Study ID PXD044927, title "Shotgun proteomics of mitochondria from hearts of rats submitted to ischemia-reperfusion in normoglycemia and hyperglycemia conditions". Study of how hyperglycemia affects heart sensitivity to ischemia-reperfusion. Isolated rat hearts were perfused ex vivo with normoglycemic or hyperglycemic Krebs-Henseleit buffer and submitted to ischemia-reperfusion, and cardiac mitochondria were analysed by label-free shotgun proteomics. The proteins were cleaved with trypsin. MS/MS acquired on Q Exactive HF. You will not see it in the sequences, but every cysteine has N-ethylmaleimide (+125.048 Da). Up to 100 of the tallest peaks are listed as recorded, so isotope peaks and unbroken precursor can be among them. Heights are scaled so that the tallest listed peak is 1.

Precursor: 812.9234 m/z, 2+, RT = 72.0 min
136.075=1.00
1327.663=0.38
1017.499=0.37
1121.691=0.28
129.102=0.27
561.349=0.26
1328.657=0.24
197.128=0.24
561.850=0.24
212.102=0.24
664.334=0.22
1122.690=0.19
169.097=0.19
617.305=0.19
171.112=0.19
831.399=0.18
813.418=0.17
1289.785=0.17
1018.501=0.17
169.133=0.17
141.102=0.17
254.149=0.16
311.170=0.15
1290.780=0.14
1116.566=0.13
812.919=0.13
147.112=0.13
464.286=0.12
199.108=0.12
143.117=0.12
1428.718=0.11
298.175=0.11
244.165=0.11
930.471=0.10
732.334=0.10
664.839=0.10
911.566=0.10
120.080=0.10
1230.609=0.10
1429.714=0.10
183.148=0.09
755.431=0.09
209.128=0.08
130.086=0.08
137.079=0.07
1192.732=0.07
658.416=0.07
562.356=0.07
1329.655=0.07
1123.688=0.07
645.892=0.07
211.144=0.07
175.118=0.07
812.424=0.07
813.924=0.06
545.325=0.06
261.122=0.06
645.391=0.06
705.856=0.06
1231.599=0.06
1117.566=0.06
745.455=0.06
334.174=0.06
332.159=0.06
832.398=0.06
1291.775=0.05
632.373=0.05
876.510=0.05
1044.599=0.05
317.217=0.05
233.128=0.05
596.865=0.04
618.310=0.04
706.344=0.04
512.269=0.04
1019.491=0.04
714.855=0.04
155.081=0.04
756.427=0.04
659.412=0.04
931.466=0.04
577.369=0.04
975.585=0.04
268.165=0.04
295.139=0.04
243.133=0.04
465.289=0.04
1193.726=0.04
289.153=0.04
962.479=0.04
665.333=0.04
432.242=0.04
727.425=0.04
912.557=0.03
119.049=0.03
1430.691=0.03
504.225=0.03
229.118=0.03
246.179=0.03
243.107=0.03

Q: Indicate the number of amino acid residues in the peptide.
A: Residues: 14.

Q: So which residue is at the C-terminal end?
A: Arginine (R).

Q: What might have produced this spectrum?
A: VPTPNVSVVDLTCR (confident)

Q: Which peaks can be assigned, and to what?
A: a2 at 169.13, y1 at 175.12, b2 at 197.13, b3 at 298.18, int. PNV at 311.17, y3 at 504.23, y4 at 617.31, y4 M+1 at 618.31, y11++ at 664.33, y11++ M+1 at 664.84, y12-H2O++ at 705.86, y12-NH3++ at 706.34, y12++ at 714.86, y5 at 732.33, p++ at 812.92, p++ M+1 at 813.42, p++ M+2 at 813.92, y6 at 831.40, y6 M+1 at 832.40, y7 at 930.47, y7 M+1 at 931.47, y8 at 1017.50, y8 M+1 at 1018.50, y9 at 1116.57, y9 M+1 at 1117.57, y10 at 1230.61, y11 at 1327.66, y11 M+1 at 1328.66, y11 M+2 at 1329.66, y12 at 1428.72, y12 M+1 at 1429.71

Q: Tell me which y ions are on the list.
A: y1, y3, y4, y5, y6, y7, y8, y9, y10, y11 and y12.

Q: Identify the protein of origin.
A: Glyceraldehyde-3-phosphate dehydrogenase, testis-specific (Gapdhs, Q9ESV6), residues 331 to 344; number of other genes with the same peptide: 8.